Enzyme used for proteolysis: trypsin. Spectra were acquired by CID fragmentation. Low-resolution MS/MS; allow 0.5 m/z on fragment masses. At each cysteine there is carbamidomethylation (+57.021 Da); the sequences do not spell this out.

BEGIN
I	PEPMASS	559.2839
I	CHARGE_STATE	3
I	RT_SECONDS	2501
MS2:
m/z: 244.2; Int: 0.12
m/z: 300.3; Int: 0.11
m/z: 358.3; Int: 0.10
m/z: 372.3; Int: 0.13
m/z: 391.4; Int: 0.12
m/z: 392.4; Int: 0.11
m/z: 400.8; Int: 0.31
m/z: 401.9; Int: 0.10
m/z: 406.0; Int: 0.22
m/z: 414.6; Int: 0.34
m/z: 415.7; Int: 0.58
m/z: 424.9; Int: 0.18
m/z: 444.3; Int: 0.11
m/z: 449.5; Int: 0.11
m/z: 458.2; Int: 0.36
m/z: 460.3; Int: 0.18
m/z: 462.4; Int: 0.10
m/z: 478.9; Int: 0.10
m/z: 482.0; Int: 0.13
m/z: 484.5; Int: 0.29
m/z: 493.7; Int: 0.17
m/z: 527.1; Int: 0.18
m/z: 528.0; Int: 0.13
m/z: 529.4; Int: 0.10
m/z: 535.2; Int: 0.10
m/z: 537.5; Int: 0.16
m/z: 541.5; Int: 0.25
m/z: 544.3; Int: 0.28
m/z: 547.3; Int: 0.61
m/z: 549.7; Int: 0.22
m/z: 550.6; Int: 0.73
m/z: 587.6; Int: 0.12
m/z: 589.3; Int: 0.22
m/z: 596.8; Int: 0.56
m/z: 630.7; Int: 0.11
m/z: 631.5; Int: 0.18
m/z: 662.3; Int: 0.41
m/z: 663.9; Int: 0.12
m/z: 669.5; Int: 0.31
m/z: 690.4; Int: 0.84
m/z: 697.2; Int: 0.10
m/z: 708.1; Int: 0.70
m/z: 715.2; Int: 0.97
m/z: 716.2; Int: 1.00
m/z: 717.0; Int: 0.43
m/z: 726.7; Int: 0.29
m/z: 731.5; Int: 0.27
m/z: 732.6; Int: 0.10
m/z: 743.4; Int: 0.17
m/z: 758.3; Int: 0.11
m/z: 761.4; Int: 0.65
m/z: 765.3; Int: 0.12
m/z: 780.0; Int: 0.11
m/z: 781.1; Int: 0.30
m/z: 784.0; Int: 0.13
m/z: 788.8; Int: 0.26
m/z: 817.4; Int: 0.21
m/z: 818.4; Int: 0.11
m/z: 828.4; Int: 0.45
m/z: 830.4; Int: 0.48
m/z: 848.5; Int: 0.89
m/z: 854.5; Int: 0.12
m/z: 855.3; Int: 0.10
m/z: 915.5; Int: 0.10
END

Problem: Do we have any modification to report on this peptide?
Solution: No modifications to list.

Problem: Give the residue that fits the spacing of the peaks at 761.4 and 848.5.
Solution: Gap 87.1: serine (S), residue mass 87.0.

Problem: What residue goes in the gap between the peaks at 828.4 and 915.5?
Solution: They sit 87.1 apart, and that matches serine (S) (residue mass 87.0).

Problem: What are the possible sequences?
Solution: VDKEDQISATEAIEK (99%)

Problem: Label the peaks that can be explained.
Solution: 460.3 -> y4 | 589.3 -> y5 | 690.4 -> y6 | 761.4 -> y7 | 848.5 -> y8 | 424.9 -> y8²⁺ | 731.5 -> y13²⁺ | 358.3 -> b6²⁺ | 828.4 -> b7 | 414.6 -> b7²⁺ | 915.5 -> b8 | 458.2 -> b8²⁺ | 493.7 -> b9²⁺ | 544.3 -> b10²⁺ | 765.3 -> b14²⁺

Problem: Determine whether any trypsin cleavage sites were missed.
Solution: Yes: after K3 (1 in all).

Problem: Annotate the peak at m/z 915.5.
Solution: m/z 915.5 is assigned as b8, that is, the first 8 residues (VDKEDQIS), charge 1+.

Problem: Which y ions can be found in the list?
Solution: y4, y5, y6, y7, y8 and y13.